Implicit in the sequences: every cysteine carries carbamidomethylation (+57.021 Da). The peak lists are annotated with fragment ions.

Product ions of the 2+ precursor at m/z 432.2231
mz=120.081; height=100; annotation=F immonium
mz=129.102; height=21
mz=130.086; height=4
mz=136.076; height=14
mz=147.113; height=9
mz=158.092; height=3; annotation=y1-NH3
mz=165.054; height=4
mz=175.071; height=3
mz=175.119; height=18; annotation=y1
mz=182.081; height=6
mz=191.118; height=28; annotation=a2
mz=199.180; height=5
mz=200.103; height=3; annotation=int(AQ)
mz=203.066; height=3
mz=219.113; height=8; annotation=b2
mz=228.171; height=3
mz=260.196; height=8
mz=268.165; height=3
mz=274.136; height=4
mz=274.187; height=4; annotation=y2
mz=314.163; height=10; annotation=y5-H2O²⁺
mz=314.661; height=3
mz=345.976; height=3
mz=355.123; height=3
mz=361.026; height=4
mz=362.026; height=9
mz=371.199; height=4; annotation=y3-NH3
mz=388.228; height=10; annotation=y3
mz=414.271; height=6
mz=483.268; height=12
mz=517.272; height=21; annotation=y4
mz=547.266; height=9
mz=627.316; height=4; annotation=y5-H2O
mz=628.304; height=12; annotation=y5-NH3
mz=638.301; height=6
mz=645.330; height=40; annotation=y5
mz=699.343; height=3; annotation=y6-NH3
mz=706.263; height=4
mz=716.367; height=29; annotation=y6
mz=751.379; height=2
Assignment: FAQENVR (confident)
PTMs: none | Calculated mass: 862.4297 Da | Precursor error: +2.2 ppm | Explained intensity: 67% | Precursor neutral mass: 862.432 Da

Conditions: The proteins had been digested by trypsin. Acquisition: HCD on Q Exactive.